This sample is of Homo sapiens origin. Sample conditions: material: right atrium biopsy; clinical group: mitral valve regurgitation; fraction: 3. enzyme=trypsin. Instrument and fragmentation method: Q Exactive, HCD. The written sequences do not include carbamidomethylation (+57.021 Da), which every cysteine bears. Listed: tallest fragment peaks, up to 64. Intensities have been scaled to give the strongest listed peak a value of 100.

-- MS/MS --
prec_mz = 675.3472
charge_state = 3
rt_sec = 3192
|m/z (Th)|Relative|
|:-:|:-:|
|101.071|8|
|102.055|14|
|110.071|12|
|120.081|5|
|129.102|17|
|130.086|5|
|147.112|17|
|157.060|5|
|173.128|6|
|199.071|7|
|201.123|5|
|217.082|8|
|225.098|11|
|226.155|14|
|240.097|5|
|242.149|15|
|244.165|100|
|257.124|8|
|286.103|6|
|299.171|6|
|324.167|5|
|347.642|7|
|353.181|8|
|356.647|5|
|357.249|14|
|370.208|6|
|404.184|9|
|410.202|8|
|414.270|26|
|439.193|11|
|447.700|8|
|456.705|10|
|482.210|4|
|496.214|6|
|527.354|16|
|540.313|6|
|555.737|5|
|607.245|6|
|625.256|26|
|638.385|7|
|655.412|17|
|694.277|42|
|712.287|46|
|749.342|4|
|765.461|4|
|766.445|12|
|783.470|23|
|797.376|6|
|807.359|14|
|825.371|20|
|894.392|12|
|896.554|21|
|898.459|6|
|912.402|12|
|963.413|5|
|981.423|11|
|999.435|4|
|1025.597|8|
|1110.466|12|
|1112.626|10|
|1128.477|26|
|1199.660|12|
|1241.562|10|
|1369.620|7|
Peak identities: y2 = 244.17; b7 = 712.29; b7-18 = 694.28; b6 = 625.26; y4 = 414.27; b11 = 1128.48; y7 = 783.47; y8 = 896.55; b8 = 825.37; y1 = 147.11; y1-18 = 129.10; y6 = 655.41; y5 = 527.35; int LQ = 242.15; b8-18 = 807.36; y2-18 = 226.16; y3 = 357.25; immonium E = 102.06; b9 = 912.40; immonium H = 110.07; b11-18 = 1110.47; b9-18 = 894.39; y11 = 1199.66; y7-17 = 766.45; b10-18 = 981.42; b2 = 225.10; b4 = 439.19; b12 = 1241.56; y10 = 1112.63; b9^2 = 456.71; b8-18^2 = 404.18; immonium Q = 101.07; int ES = 217.08; int QQ = 257.12; y9 = 1025.60; b9-18^2 = 447.70; int ES-18 = 199.07; y6-17 = 638.39; b13 = 1369.62; b7-18^2 = 347.64; b6-18 = 607.25; b15-17^2 = 797.38; int QLG = 299.17; int LQQ = 370.21; int SL-28 = 173.13; b5 = 496.21; b11-18^2 = 555.74; y1-17 = 130.09; b3 = 324.17; int SL = 201.12; b7^2 = 356.65; b10 = 999.44; b14^2 = 749.34
Suggested sequence: HSVDGESLSSELQQLGLPK (99%)
PTMs: none
Elemental formula: C86H142N24O32
Precursor error: -1.2 ppm
Explained intensity: 92%
Bonds covered: 17 of 18